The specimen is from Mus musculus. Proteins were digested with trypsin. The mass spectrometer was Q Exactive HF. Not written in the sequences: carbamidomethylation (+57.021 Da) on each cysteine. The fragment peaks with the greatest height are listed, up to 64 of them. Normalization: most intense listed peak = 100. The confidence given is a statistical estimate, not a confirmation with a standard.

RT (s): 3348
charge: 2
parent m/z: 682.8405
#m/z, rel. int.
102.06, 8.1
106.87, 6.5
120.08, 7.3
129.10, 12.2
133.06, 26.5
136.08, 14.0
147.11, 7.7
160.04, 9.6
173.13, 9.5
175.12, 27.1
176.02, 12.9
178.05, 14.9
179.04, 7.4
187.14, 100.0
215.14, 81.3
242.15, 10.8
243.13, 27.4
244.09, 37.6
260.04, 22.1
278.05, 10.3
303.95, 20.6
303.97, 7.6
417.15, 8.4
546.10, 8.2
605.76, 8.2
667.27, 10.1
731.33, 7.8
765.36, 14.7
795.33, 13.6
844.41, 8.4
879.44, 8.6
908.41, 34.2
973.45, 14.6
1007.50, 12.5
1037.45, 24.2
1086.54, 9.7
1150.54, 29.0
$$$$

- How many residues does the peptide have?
  Number of residues: 11.

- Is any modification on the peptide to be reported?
  Yes, the peptide has oxidation on M7.

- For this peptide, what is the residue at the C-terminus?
  Arginine, symbol R.

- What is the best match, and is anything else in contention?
  - TLLELQM(+15.99)ESER (99%)

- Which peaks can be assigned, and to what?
  175.12 → y1
667.27 → y5
795.33 → y6
908.41 → y7
1037.45 → y8
1150.54 → y9
215.14 → b2
731.33 → y6-CH4SO
844.41 → y7-CH4SO
973.45 → y8-CH4SO
1086.54 → y9-CH4SO
187.14 → a2
242.15 → int LQ
243.13 → int LE
102.06 → Imm-E